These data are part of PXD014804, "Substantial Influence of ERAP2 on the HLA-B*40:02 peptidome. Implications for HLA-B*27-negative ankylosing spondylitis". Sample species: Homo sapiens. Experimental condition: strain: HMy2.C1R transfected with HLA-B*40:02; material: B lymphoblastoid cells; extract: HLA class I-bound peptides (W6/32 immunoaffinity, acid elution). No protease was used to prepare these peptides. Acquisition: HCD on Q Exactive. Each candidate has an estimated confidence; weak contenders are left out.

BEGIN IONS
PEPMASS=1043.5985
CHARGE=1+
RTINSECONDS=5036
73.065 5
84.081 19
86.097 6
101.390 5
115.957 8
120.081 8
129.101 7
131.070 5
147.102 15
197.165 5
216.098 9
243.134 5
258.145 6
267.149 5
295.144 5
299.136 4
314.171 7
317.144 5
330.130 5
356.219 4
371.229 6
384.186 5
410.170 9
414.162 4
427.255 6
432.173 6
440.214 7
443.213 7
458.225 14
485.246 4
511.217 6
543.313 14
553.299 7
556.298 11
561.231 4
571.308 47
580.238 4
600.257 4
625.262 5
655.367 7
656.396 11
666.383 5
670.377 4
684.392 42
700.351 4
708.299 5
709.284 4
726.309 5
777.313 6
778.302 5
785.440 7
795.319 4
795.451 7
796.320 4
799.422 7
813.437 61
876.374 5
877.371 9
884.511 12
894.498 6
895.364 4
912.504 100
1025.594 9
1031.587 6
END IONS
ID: KEAEILEVL
Reliability: 0.99
Alternative assignments: none found
Modified residues: none; Calculated mass: 1042.5910 Da; Precursor mass error: +0.2 ppm; Share of listed intensity explained: 63%; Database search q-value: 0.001; Measured neutral mass: 1042.591 Da
Ions assigned:
912.504	b8
813.437	b7
571.308	b5
684.392	b6
84.081	Imm-K-NH3
458.225	b4
543.313	a5
884.511	a8
656.396	a6
1025.594	precursor-H2O
785.440	a7
443.213	internal EAEI
553.299	b5-H2O
314.171	internal AEI
440.214	b4-H2O
86.097	Imm-L/I
258.145	b2
894.498	b8-H2O
427.255	internal AEIL
666.383	b6-H2O
330.130	internal EAE
243.134	internal EI
356.219	internal EIL